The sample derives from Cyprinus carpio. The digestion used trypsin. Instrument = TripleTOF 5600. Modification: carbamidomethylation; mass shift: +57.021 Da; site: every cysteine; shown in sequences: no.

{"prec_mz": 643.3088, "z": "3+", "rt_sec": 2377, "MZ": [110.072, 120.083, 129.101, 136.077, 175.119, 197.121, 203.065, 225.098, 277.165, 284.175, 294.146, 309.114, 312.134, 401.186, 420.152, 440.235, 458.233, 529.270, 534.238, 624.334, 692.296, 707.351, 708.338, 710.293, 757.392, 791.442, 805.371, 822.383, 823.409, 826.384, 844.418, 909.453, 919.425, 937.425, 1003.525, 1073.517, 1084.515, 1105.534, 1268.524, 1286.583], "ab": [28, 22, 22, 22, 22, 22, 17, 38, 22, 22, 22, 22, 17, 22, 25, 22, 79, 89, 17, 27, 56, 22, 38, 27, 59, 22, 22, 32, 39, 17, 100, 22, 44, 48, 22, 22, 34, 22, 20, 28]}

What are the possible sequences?
ETNLHDINFSDIASSHK
Match confidence: 0.99
Lower-ranked matches: none close

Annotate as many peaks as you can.
y2 (284.175); y5 (529.270); y7 (757.392); y8 (844.418); y10 (1105.534); b4 (458.233); b7 (823.409); b8 (937.425); b9 (1084.515); b11 (1286.583); y4-H2O (440.235); b6-H2O (692.296); b7-H2O (805.371); b8-H2O (919.425); b9-NH3++ (534.238); a8 (909.453); int(SSH) (312.134); imm H (110.072); imm F (120.083)

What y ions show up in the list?
y2, y5, y7, y8 and y10.

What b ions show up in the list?
b4, b7, b8, b9 and b11.

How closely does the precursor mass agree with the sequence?
Referenced to the computed m/z of 643.3097, the error is -1.3 ppm.